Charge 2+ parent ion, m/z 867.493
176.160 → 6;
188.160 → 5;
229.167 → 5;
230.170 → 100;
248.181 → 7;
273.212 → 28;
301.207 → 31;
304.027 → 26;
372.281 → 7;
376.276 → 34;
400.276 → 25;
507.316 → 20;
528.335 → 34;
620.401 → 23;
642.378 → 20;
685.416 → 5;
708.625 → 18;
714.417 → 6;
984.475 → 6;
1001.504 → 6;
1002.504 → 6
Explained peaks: whole tag = 230.170, a1 = 273.212, b1 = 301.207, a2 = 372.281, y1 = 376.276, b2 = 400.276, y2 = 507.316, b3 = 528.335, y3 = 620.401, b4 = 642.378, b7-NH3 = 984.475, b7 = 1001.504, b7 13C = 1002.504
First choice: [TMT6plex]-AVQNAC[Carbamidomethyl]QILMK[TMT6plex] - very strong, 99%
Monoisotopic mass: 1732.9734 Da | Explained intensity: 82% | Backbone bonds with an ion: 8 of 10 | Stretches of unproven order: A5-Q7

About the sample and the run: Taxon: Mus musculus. Mice were colonized from birth with the minimal microbiota Oligo-MM with or without Extibacter muris and fed a low-fat or high-fat diet for eight weeks. Liver proteomes were measured by TMT-labelled untargeted proteomics to assess the effect of E. muris colonization. Recorded for this sample: material: liver. The peptides result from digestion with trypsin. Tandem mass spectra were obtained on Q Exactive HF.